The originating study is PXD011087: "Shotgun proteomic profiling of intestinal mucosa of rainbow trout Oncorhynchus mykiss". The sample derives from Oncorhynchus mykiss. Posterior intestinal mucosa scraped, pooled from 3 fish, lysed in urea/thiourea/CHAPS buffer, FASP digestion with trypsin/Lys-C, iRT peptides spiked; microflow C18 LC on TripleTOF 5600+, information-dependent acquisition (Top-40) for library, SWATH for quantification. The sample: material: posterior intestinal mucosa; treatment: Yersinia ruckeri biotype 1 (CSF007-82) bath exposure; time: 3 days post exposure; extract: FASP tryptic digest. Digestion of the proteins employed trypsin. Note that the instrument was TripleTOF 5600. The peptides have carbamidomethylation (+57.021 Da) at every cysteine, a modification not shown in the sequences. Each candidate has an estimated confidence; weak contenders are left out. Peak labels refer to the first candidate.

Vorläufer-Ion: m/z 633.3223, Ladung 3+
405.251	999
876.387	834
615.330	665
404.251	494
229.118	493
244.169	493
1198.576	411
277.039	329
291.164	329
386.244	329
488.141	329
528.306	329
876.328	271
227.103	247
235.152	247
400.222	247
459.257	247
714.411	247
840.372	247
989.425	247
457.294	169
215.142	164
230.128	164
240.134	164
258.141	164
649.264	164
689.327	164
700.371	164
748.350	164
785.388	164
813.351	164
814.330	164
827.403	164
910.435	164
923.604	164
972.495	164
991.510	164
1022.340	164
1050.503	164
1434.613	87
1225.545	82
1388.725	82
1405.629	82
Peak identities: 240.134 is b2-H2O, 258.141 is b2, 386.244 is y4, 528.306 is y6, 700.371 is b7, 714.411 is y8, 748.350 is b15-NH3^2+, 785.388 is y16^2+, 972.495 is y10, 1198.576 is y12
Leading candidate: KEAGEGKPEEEVSAAPAAK, probability 90%
PTMs: none
Formula: C80H132N22O31
Theoretical neutral mass: 1896.9429 Da
Matched intensity: 20%
Backbone bonds with an ion: 7 of 18
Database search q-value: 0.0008
Observed mass: 1896.945 Da
Residues whose order the peaks leave open: K1-E2, G4-K7, P8-E9, V12-S13, P16-K19